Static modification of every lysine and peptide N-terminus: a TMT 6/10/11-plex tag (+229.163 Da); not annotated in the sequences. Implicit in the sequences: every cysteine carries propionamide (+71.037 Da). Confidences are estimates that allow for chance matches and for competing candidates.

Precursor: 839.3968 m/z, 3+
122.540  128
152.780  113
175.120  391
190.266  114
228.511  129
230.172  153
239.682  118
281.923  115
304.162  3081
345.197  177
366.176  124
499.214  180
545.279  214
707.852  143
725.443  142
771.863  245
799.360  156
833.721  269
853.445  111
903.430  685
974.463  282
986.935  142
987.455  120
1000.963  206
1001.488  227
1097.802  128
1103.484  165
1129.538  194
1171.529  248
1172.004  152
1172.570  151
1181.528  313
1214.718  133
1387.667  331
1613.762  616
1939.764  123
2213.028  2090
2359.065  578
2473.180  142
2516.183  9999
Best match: DAEQTEPEQREPTPYPDER - 99%
PTMs: only the fixed ones
Molecular formula: C103[13C]4H163N28[15N]O41
Mass error: +0.8 ppm
Organism: Mus musculus
Neutral mass: 2515.169 Da
Order not shown by the fragments: A2-E3, Q4-E6, P7-E8, Q9-E11, P12-D17
Peak annotations: prec 2516.183, y2 304.162, b17 2213.028, b6 903.430, y13 1613.762, y1 175.120, y11 1387.667, y8 974.463, prec-NH3+++ 833.721, b18++ 1171.529, b11++ 771.863, b3 545.279, y4-NH3 499.214, b1 345.197, intact tag 230.172

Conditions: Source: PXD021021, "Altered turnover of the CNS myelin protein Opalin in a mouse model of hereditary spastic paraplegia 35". Organism(s): Mus musculus. Sample details: material: brain myelin; mixed conditions: wild type and FA2H knockout at 6, 13 and 17 months. Cleavage enzyme: trypsin. Instrument of acquisition: LTQ Orbitrap Velos. Note that fragments of known charge are reported as if singly charged.